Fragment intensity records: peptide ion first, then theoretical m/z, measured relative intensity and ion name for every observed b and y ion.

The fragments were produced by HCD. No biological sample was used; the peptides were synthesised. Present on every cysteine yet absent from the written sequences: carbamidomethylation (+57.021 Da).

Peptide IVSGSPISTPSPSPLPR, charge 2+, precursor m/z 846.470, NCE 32
* 175.119	2 "y1"
* 213.160	30 "b2"
* 272.172	11 "y2"
* 300.192	6 "b3"
* 357.213	3 "b4"
* 425.743	2 "y8^2+"
* 444.245	9 "b5"
* 482.309	8 "y4"
* 541.298	5 "b6"
* 569.341	1 "y5"
* 624.851	21 "y12^2+"
* 654.382	3 "b7"
* 666.393	14 "y6"
* 668.367	2 "y13^2+"
* 753.425	5 "y7"
* 842.462	1 "b9"
* 850.478	100 "y8"
* 951.526	23 "y9"
* 1038.558	50 "y10"
* 1151.642	8 "y11"
* 1248.695	76 "y12"
* 1335.727	6 "y13"
* 1392.748	8 "y14"
* 1479.780	29 "y15"

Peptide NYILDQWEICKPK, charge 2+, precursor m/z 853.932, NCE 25
* 147.113	1 "y1"
* 244.166	46 "y2"
* 278.114	86 "b2"
* 372.261	16 "y3"
* 391.198	100 "b3"
* 504.282	12 "b4"
* 532.291	24 "y4"
* 544.781	3 "y8^2+"
* 602.295	6 "y9^2+"
* 619.309	11 "b5"
* 645.375	19 "y5"
* 658.837	22 "y10^2+"
* 715.379	58 "y11^2+"
* 747.367	7 "b6"
* 774.418	21 "y6"
* 796.911	15 "y12^2+"
* 933.446	7 "b7"
* 960.497	27 "y7"
* 1062.489	8 "b8"
* 1088.556	24 "y8"
* 1175.573	6 "b9"
* 1203.583	49 "y9"
* 1316.667	61 "y10"
* 1335.604	3 "b10"
* 1429.751	20 "y11"
* 1463.699	4 "b11"

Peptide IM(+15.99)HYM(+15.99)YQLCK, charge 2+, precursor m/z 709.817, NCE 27
* 147.113	10 "y1"
* 261.127	13 "b2"
* 307.143	28 "y2"
* 398.186	12 "b3"
* 420.228	13 "y3"
* 500.207	5 "b7^2+"
* 548.286	6 "y4"
* 556.749	3 "b8^2+"
* 561.249	6 "b4"
* 579.757	100 "y8^2+"
* 653.275	32 "y9^2+"
* 708.284	5 "b5"
* 711.349	9 "y5"
* 858.385	14 "y6"
* 871.348	4 "b6"
* 999.406	10 "b7"
* 1021.448	27 "y7"
* 1112.490	10 "b8"
* 1158.507	35 "y8"
* 1272.521	3 "b9"

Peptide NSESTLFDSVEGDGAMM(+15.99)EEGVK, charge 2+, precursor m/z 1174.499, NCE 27
* 147.113	9 "y1"
* 202.082	22 "b2"
* 246.181	6 "y2"
* 303.203	24 "y3"
* 331.125	31 "b3"
* 418.157	12 "b4"
* 432.245	12 "y4"
* 519.205	9 "b5"
* 561.288	15 "y5"
* 632.289	28 "b6"
* 708.323	16 "y6"
* 779.357	12 "b7"
* 839.364	22 "y7"
* 894.384	16 "b8"
* 910.401	9 "y8"
* 965.924	4 "y18^2+"
* 967.422	52 "y9"
* 981.416	11 "b9"
* 1009.440	10 "y19^2+"
* 1080.484	8 "b10"
* 1082.449	16 "y10"
* 1139.471	93 "y11"
* 1209.527	11 "b11"
* 1268.513	100 "y12"
* 1367.582	28 "y13"
* 1381.575	5 "b13"
* 1454.614	46 "y14"
* 1569.641	60 "y15"
* 1716.709	64 "y16"
* 1829.793	19 "y17"
* 1930.841	7 "y18"

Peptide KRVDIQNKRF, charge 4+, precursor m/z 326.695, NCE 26
* 166.086	18 "y1"
* 225.645	8 "y3^2+"
* 250.153	18 "b4^2+"
* 282.666	8 "y4^2+"
* 306.695	25 "b5^2+"
* 322.187	69 "y2"
* 346.696	14 "y5^2+"
* 392.560	100 "y9^3+"
* 403.238	42 "y6^2+"
* 450.282	35 "y3"
* 460.751	35 "y7^2+"
* 499.299	6 "b4"
* 510.285	28 "y8^2+"
* 564.325	42 "y4"
* 612.383	18 "b5"
* 692.384	20 "y5"

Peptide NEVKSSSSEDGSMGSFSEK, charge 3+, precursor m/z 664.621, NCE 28
* 147.113	6 "y1"
* 244.093	37 "b2"
* 276.155	2 "y2"
* 343.161	14 "b3"
* 363.187	10 "y3"
* 393.179	8 "y7^2+"
* 510.256	9 "y4"
* 522.719	2 "y10^2+"
* 532.231	8 "b10^2+"
* 558.288	3 "b5"
* 560.741	7 "b11^2+"
* 597.288	11 "y5"
* 604.257	7 "b12^2+"
* 645.320	3 "b6"
* 654.309	100 "y6"
* 732.352	6 "b7"
* 785.350	45 "y7"
* 819.384	6 "b8"
* 825.352	11 "y16^2+"
* 872.382	20 "y8"
* 874.886	21 "y17^2+"
* 929.403	28 "y9"
* 939.407	2 "y18^2+"
* 948.427	7 "b9"
* 1044.430	27 "y10"
* 1063.454	2 "b10"
* 1120.475	5 "b11"
* 1173.473	2 "y11"

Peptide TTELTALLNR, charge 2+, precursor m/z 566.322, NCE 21
* 203.103	47 "b2"
* 289.162	24 "y2"
* 332.145	37 "b3"
* 402.246	36 "y3"
* 445.229	30 "b4"
* 465.274	14 "y8^2+"
* 515.330	40 "y4"
* 515.798	8 "y9^2+"
* 546.277	17 "b5"
* 586.367	61 "y5"
* 617.314	11 "b6"
* 687.415	100 "y6"
* 730.398	11 "b7"
* 800.499	49 "y7"
* 843.482	5 "b8"
* 929.541	71 "y8"
* 957.525	1 "b9"
* 1030.589	2 "y9"